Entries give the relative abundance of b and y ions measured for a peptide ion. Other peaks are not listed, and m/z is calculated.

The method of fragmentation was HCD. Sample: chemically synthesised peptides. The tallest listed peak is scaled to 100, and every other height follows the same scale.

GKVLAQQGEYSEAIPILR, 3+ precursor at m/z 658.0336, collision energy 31
- 498.340 100 (y4)
- 682.461 33 (y6)
- 911.495 28 (b9)
- 898.536 23 (y8)
- 611.424 21 (y5)
- 249.674 15 (y4++)
- 811.504 15 (y7)
- 1061.599 8 (y9)
- 1074.558 8 (b10)
- 398.276 7 (b4)
- 469.313 7 (b5)
- 597.372 7 (b6)
- 782.452 7 (b8)
- 175.119 6 (y1)
- 725.430 6 (b7)
- 1361.670 6 (b13)
- 456.251 5 (b9++)
- 581.299 5 (b11++)
- 391.730 4 (b8++)
- 537.783 4 (b10++)
- 285.192 3 (b3)
- 288.203 3 (y2)
- 401.287 3 (y3)
- 645.820 3 (b12++)
- 681.338 3 (b13++)
- 363.219 2 (b7++)
- 1161.590 2 (b11)
- 1290.632 2 (b12)
- 299.190 1 (b6++)
- 306.216 1 (y5++)
- 1474.754 1 (b14)

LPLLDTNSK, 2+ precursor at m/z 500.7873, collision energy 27
- 444.245 100 (y8++)
- 790.430 24 (y7)
- 677.346 22 (y6)
- 211.144 17 (b2)
- 887.483 13 (y8)
- 564.262 11 (y5)
- 324.228 6 (b3)
- 449.235 5 (y4)
- 395.719 2 (y7++)
- 437.312 2 (b4)
- 552.339 1 (b5)

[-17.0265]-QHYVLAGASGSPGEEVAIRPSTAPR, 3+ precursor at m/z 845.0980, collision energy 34
- 412.162 100 (b3)
- 249.098 73 (b2)
- 955.490 58 (y20++)
- 511.230 55 (b4)
- 919.971 52 (y19++)
- 1012.032 42 (y21++)
- 855.942 23 (y17++)
- 628.341 15 (y6)
- 624.314 14 (b5)
- 740.399 14 (y14++)
- 891.461 14 (y18++)
- 175.119 12 (y1)
- 812.426 12 (y16++)
- 1061.566 12 (y22++)
- 534.320 9 (y10++)
- 484.235 7 (b10++)
- 1143.098 6 (y23++)
- 272.172 5 (y2)
- 598.841 5 (y11++)
- 695.351 4 (b6)

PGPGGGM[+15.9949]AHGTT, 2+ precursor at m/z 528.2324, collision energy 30
- 451.195 100 (y10++)
- 155.081 26 (b2)
- 468.703 26 (b11++)
- 479.706 25 (y11++)
- 389.669 22 (b9++)
- 901.383 21 (y10)
- 958.405 21 (y11)
- 804.331 20 (y9)
- 418.179 19 (b10++)
- 747.309 9 (y8)
- 415.194 8 (y4)
- 641.271 8 (b8)
- 221.113 6 (y2)
- 486.231 6 (y5)
- 778.330 6 (b9)
- 120.066 4 (y1)

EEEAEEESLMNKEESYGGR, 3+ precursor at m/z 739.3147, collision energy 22
- 814.865 100 (y14++)
- 879.386 85 (y15++)
- 914.905 73 (y16++)
- 979.426 65 (y17++)
- 750.343 46 (y13++)
- 685.822 41 (y12++)
- 520.244 21 (y9++)
- 585.764 20 (y10++)
- 259.092 17 (b2)
- 539.257 17 (y5)
- 642.306 13 (y11++)
- 668.300 11 (y6)
- 797.342 9 (y7)
- 463.222 7 (y8++)
- 388.135 6 (b3)
- 452.225 6 (y4)
- 289.162 5 (y3)
- 1039.480 4 (y9)
- 1043.947 4 (y18++)
- 459.172 3 (b4)
- 588.215 3 (b5)
- 175.119 2 (y1)

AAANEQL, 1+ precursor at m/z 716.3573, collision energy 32
- 457.204 100 (b5)
- 143.081 44 (b2)
- 260.160 41 (y2)
- 328.162 41 (b4)
- 214.119 28 (b3)
- 585.263 15 (b6)
- 389.203 14 (y3)
- 132.102 4 (y1)

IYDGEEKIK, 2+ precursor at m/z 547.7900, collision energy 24
- 818.425 100 (y7)
- 981.489 32 (y8)
- 277.155 27 (b2)
- 491.248 27 (y8++)
- 703.398 21 (y6)
- 392.182 9 (b3)
- 948.467 7 (b8)
- 147.113 6 (y1)
- 409.716 4 (y7++)
- 517.334 4 (y4)
- 835.383 4 (b7)
- 388.292 3 (y3)
- 260.197 1 (y2)
- 707.288 1 (b6)

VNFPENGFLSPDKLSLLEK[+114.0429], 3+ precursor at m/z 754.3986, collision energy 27
- 951.004 100 (y16++)
- 214.119 94 (b2)
- 1024.539 42 (y17++)
- 261.156 37 (y1)
- 361.187 20 (b3)
- 390.198 17 (y2)
- 1156.657 15 (y9)
- 503.282 12 (y3)
- 1243.689 11 (y10)
- 1081.560 7 (y18++)
- 578.832 6 (y9++)
- 703.398 6 (y5)
- 902.478 6 (y15++)
- 837.957 5 (y14++)
- 780.935 4 (y13++)
- 1356.773 4 (y11)
- 616.366 3 (y4)
- 622.348 3 (y10++)
- 936.499 2 (b17++)
- 944.578 2 (y7)
- 1059.604 2 (y8)
- 905.415 1 (b8)

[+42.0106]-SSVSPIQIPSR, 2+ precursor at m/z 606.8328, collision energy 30
- 810.483 100 (y7)
- 897.515 79 (y8)
- 359.204 36 (y3)
- 405.745 27 (y7++)
- 316.150 26 (b3)
- 403.182 23 (b4)
- 600.346 20 (y5)
- 449.261 16 (y8++)
- 472.288 13 (y4)
- 175.119 8 (y1)
- 713.430 7 (y6)
- 217.082 4 (b2)
- 357.219 3 (y6++)
- 262.151 2 (y2)
- 996.584 2 (y9)

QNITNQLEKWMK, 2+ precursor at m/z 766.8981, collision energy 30
- 1177.603 100 (y9)
- 243.109 78 (b2)
- 147.113 54 (y1)
- 464.233 52 (y3)
- 278.153 43 (y2)
- 592.328 41 (y4)
- 1076.556 39 (y8)
- 356.193 35 (b3)
- 834.454 35 (y6)
- 1290.688 33 (y10)
- 702.869 26 (y11++)
- 589.305 24 (y9++)
- 721.370 22 (y5)
- 457.241 17 (b4)
- 645.847 17 (y10++)
- 962.513 13 (y7)
- 693.845 9 (b11++)
- 538.781 7 (y8++)
- 1069.564 7 (b9)
- 699.342 6 (b6)